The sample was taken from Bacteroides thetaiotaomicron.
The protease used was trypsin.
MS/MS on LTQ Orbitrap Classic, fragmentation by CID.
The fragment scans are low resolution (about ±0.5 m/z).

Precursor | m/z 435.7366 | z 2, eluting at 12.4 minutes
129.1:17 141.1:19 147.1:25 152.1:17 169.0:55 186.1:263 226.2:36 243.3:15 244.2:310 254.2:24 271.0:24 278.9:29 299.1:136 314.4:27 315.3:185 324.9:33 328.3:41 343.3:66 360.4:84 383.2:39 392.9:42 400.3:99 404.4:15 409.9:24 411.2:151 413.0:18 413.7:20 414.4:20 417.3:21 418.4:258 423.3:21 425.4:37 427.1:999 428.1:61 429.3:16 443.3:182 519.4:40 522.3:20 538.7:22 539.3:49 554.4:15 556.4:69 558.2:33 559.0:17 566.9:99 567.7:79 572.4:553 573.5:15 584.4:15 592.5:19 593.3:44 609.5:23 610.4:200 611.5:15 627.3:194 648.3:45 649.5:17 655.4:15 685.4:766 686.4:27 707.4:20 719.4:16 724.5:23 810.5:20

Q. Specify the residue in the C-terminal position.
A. K = lysine.

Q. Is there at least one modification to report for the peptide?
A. Modifications to report: none.

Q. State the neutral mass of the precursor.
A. Result 869.459 Da; calc: (m/z − 1.00728) × 2.

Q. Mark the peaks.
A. y1 = 147.1 | y2 = 244.2 | y3 = 315.3 | y4 = 443.3 | y5 = 572.4 | y6 = 685.4 | y6++ = 343.3 | b2 = 186.1 | b3 = 299.1 | b5 = 556.4 | b6 = 627.3 | b7 = 724.5 | y2-H2O = 226.2 | b2-NH3 = 169.0 | b4-NH3 = 411.2 | b5-NH3 = 539.3 | b6-NH3 = 610.4 | y7++ or a4 = 400.3 | p-H2O++ = 427.1 | y5 M+1 = 573.5 | b6-NH3 M+1 = 611.5 | y6 M+1 = 686.4

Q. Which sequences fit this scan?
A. ANLEQAPK, probability 0.99

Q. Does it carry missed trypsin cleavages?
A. None were missed.

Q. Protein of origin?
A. LemA protein (BatF92_18690, A0A679HID2), residues 176 to 183 (not unique: other genes encoding it, 2).

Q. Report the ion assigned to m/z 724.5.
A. What appears at m/z 724.5 is b7, namely the first 7 residues (ANLEQAP), charge 1+.

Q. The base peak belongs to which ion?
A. The peak at m/z 427.1 comes from p-H2O++, that is, the whole peptide after loss of water.